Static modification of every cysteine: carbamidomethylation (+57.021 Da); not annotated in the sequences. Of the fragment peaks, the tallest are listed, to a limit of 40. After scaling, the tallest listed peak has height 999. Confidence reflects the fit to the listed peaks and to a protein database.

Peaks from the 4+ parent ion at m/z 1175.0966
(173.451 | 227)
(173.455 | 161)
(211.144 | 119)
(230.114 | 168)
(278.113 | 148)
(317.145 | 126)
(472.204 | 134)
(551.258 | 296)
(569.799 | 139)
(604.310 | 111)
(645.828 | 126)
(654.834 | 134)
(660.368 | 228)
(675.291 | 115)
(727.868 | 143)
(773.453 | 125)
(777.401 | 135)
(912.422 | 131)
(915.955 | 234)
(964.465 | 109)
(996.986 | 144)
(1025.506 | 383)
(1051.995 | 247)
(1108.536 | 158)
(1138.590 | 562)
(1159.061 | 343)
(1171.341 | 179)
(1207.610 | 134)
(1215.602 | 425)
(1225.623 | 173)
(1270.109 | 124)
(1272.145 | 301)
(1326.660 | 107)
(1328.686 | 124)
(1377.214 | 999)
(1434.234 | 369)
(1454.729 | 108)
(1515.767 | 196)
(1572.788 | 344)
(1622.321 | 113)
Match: ANDIHPYTLLSTQVNYNPLLLTLTQYEDRDQMYIANSIQK (prob. 90%)
Modifications: none
Calculated monoisotopic mass: 4696.3483 Da
Error: +1.9 ppm
Matched intensity: 86%
Bonds covered: 19 of 39
Protein: Periplasmic protein (SMUL_1204, A0AA86AMF1)
Neutral mass: 4696.357 Da
Explained peaks: 211.144 = PL internal; 230.114 = TQ internal; 278.113 = NY internal; 317.145 = STQ internal; 551.258 = b5; 569.799 = b10++; 604.310 = b11-H2O++; 654.834 = b12-H2O++; 660.368 = y6; 727.868 = b13++; 773.453 = y7; 777.401 = b14++; 912.422 = b8; 915.955 = b16++; 964.465 = b17-NH3++; 1025.506 = b9; 1051.995 = y17++; 1108.536 = y18++; 1138.590 = b10; 1159.061 = y19++; 1207.610 = b11-H2O; 1215.602 = y20++; 1225.623 = b11; 1272.145 = y21++; 1326.660 = b12; 1328.686 = y22++; 1377.214 = y23++; 1434.234 = y24++; 1454.729 = b13; 1515.767 = y25++; 1572.788 = y26++; 1622.321 = y27++

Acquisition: Species listed for the study: Sulfurospirillum multivorans and Sulfurospirillum cavolei NBRC 109482. The enzyme used for digestion was trypsin. Fragmentation by HCD; spectra measured on Orbitrap Fusion.